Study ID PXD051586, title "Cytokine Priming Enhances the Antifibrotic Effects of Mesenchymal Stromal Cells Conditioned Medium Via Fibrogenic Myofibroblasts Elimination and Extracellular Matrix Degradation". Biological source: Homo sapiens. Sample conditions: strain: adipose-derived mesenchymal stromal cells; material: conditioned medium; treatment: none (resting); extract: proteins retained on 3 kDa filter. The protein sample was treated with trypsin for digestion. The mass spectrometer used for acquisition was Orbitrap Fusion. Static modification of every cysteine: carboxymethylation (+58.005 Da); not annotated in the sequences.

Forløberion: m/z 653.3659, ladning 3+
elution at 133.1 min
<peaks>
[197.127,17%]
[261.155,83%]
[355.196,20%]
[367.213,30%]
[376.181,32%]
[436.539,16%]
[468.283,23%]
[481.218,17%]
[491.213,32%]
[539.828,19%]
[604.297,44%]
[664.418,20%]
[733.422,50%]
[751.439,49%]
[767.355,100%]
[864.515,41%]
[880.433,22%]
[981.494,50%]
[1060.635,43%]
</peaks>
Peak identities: 261.16 (y2) | 376.18 (y3) | 491.21 (y4) | 604.30 (y5) | 767.36 (y6) | 880.43 (y7) | 981.49 (y8) | 355.20 (b4) | 468.28 (b5) | 751.44 (b8) | 864.52 (b9) | 733.42 (b8-H2O) | 1060.64 (b11-H2O) | 197.13 (int. PV)
Putative peptide: LPSGLPVSLLTLYLDN[Deamidated]NK (likely, 80%) or LPSGLPVSLLTLYLDNN[Deamidated]K (unlikely, 20%)
These differ only in where the modification sits.
Source protein: Lumican (LUM, P51884)
Protein positions: 199-216
Precursor neutral mass: 1957.076 Da